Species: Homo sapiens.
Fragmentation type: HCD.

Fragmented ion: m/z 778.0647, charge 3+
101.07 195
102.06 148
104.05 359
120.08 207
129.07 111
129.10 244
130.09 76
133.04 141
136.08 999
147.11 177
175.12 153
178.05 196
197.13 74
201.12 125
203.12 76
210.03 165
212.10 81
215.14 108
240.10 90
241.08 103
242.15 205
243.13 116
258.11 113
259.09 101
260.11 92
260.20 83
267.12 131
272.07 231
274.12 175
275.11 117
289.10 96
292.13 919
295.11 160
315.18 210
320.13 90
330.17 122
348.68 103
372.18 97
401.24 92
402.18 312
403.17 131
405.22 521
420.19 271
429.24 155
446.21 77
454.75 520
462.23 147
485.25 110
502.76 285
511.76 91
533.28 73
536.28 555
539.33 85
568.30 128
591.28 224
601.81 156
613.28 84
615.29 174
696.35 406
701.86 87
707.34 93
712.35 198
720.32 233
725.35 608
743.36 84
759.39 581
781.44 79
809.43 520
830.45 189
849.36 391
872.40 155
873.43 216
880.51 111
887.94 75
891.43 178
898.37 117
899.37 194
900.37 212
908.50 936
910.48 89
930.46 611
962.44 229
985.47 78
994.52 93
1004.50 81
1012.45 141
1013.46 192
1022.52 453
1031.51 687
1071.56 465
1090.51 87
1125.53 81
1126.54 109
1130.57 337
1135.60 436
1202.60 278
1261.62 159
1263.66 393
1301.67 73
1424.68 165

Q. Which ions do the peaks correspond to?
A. {"101.07": "imm(Q)", "102.06": "imm(E)", "104.05": "imm(M)", "129.10": "y(1)-H2O", "130.09": "y(1)-NH3", "136.08": "imm(Y)", "147.11": "y(1)", "201.12": "int(VT)", "212.10": "int(PN)", "215.14": "int(EI-CO)", "240.10": "int(EQ-H2O)", "243.13": "int(EI)", "258.11": "int(EQ)", "260.20": "y(2)", "267.12": "int(YM-CO)", "295.11": "int(YM)", "348.68": "b(6)++", "405.22": "b(7)++", "454.75": "b(8)++", "485.25": "b(4)", "536.28": "b(9)++", "601.81": "b(10)++", "613.28": "int(PASDEI)", "696.35": "b(6)", "701.86": "b(12)++", "759.39": "y(7)", "781.44": "a(7)", "809.43": "b(7)", "873.43": "y(8)", "880.51": "a(8)", "908.50": "b(8)", "930.46": "y(9)", "1031.51": "y(10)", "1071.56": "b(9)", "1130.57": "y(11)", "1202.60": "b(10)", "1261.62": "y(12)", "1301.67": "b(11)", "1424.68": "y(13)"}

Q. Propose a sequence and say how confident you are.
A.
1. REQAPNLVYMVTGNPASDEIK (99%)

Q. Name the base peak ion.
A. The peak at m/z 136.08 comes from imm(Y), that is, the immonium ion of tyrosine.